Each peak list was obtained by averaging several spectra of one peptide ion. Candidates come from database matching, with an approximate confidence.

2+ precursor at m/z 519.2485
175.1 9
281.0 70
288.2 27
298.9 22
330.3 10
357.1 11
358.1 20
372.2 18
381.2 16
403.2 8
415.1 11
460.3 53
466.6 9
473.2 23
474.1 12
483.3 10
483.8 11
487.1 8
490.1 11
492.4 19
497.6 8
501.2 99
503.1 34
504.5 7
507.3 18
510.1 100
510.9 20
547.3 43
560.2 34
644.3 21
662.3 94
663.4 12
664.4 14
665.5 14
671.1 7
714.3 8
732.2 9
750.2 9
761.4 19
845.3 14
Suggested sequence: EFVDSGDIR
Estimated probability: 0.99
Mods: none
Bonds covered: 7 of 8
Order taken from the database: E1-F2
Fragment annotation: 175.1 -> y1+ | 288.2 -> y2+ | 358.1 -> b3-H2O+ | 381.2 -> y7++ | 403.2 -> y3+ | 460.3 -> y4+ | 473.2 -> b4-H2O+ | 510.1 -> prec-H2O++ | 547.3 -> y5+ | 560.2 -> b5-H2O+ | 644.3 -> y6-H2O+ | 662.3 -> y6+ | 663.4 -> y6+ isotope | 732.2 -> b7-H2O+ | 750.2 -> b7+ | 761.4 -> y7+ | 845.3 -> b8-H2O+

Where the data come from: The sample under study is from Schizosaccharomyces pombe. The method of fragmentation was CID. The fragment scans are low resolution (about ±0.5 m/z).